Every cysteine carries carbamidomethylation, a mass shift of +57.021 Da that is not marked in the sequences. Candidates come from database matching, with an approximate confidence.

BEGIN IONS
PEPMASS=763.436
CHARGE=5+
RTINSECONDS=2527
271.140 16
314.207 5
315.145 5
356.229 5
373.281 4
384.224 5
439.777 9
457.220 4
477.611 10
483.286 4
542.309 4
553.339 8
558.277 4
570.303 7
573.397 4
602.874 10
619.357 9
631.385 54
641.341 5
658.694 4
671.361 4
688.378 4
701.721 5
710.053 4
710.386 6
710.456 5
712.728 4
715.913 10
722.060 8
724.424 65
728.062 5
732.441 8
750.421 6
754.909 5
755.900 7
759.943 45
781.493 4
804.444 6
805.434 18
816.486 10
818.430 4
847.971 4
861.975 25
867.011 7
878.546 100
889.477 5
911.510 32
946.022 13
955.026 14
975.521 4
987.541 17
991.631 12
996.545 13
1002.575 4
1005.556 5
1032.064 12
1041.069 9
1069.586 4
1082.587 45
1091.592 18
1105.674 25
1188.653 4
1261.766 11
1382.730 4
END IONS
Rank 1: TLVEDLFADKHIQVLVSTATLAWGVNLPAHTVIIK (99%)
Intensity explained: 83%; Protein match: U5 small nuclear ribonucleoprotein 200 kDa helicase (SNRNP200, O75643); Position in protein: 795-829; Measured neutral mass: 3812.144 Da
Peak labels:
ion	m/z
y8	878.546
y13(2+)	724.424
y12(2+)	631.385
y14(2+)	759.943
b20-H2O(2+)	1082.587
b16(2+)	911.510
y10	1105.674
b15(2+)	861.975
b20(2+)	1091.592
b14(2+)	805.434
internal-GVN	271.140
b17(2+)	955.026
b18-H2O(2+)	996.545
b17-H2O(2+)	946.022
y9	991.631
b19-H2O(2+)	1032.064
y12	1261.766
y11(2+)	602.874
y13-NH3(2+)	715.913
y15(2+)	816.486
y8(2+)	439.777
b19(2+)	1041.069
internal-PAHTVI	619.357
y10(2+)	553.339
b13(2+)	755.900
y16(2+)	867.011
b20(3+)	728.062
b18(2+)	1005.556
internal-AWG	315.145
internal-GVNL	384.224
y6	710.456
b3	314.207
y13(3+)	483.286
y3	373.281
b5	558.277
b7	818.430
b6	671.361
y7	781.493
y5	573.397
internal-WGVN	457.220
b12	1382.730

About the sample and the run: The sample derives from Homo sapiens. Experimental condition: strain: HEK293T; material: cells; treatment: control immunoprecipitation. Cleavage enzyme: trypsin. The method of fragmentation was HCD.